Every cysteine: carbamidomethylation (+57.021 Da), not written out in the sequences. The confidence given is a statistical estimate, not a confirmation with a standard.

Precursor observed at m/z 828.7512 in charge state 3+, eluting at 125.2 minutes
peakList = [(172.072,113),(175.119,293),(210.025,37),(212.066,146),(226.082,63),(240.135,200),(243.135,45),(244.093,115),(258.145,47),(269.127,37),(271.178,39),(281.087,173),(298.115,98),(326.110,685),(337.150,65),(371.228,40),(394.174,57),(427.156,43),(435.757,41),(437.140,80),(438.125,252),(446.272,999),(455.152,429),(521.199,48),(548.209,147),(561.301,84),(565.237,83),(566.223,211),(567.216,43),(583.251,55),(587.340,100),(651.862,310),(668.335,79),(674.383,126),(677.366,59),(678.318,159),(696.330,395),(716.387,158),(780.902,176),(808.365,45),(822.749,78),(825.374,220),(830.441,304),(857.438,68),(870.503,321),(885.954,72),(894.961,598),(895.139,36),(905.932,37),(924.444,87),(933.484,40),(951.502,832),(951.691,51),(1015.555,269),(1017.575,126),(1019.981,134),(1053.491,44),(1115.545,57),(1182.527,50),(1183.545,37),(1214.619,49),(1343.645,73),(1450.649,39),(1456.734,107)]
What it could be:
#1 EAPSHFAELAEEERDTLLASIR | possible
Peak labels:
y1	175.119
y2-NH3	271.178
y8-H2O²⁺	435.757
y4	446.272
y10²⁺	587.340
y11²⁺	651.862
y12²⁺	716.387
parent-H2O³⁺	822.749
y8-H2O	870.503
b18²⁺	1019.981
b10	1053.491
b11	1182.527

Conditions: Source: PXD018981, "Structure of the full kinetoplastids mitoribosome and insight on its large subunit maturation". Species in the dataset: Leishmania tarentolae and Trypanosoma cruzi cruzi. The peptides come from proteins digested with trypsin. Spectra from Q Exactive, fragmentation method HCD.